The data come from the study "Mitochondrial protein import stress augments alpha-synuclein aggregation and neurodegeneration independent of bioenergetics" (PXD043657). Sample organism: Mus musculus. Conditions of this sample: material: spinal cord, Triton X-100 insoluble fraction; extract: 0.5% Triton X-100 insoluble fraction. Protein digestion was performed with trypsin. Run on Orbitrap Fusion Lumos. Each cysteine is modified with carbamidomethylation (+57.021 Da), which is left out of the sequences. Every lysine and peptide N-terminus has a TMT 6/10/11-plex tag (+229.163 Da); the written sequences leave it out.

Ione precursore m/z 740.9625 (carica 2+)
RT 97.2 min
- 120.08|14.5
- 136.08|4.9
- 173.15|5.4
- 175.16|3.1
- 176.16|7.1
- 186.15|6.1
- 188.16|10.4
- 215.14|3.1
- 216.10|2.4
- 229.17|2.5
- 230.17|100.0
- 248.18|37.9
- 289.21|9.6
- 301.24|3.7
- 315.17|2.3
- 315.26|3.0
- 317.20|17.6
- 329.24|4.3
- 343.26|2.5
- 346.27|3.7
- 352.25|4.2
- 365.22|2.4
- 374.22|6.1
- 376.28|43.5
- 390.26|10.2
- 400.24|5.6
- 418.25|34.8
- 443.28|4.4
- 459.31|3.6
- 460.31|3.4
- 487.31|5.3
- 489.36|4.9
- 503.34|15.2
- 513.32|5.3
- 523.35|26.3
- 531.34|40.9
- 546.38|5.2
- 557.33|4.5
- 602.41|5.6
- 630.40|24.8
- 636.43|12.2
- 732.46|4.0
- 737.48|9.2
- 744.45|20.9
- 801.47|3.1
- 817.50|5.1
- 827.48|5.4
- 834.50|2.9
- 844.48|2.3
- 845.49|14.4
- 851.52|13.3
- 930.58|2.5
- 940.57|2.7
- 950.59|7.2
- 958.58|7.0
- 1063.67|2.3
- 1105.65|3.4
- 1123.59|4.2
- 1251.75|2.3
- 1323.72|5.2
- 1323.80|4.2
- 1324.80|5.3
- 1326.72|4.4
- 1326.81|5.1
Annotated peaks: 120.08 (immonium F), 215.14 (internal-TL), 216.10 (internal-NT), 230.17 (intact tag), 289.21 (a1), 315.17 (internal-VNT), 317.20 (b1), 376.28 (y1), 390.26 (a2), 400.24 (b2-H2O), 418.25 (b2), 503.34 (a3), 513.32 (b3-H2O), 523.35 (y2), 531.34 (b3), 602.41 (a4), 630.40 (b4), 636.43 (y3), 732.46 (precursor-NH3^2), 737.48 (y4), 744.45 (b5), 817.50 (a6), 827.48 (b6-H2O), 834.50 (y5-NH3), 845.49 (b6), 851.52 (y5), 930.58 (a7), 940.57 (b7-H2O), 950.59 (y6), 958.58 (b7), 1063.67 (y7), 1105.65 (b8)
Best hit: STLVNTLFK 99%
Modified residues: only the fixed ones | Formula: C63[13C]8H119N13[15N]2O18 | Monoisotopic mass: 1479.9067 Da | Error: +2.6 ppm | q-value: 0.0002 | Taxon: Mus musculus | Measured neutral mass: 1479.910 Da | Residues whose order the peaks leave open: none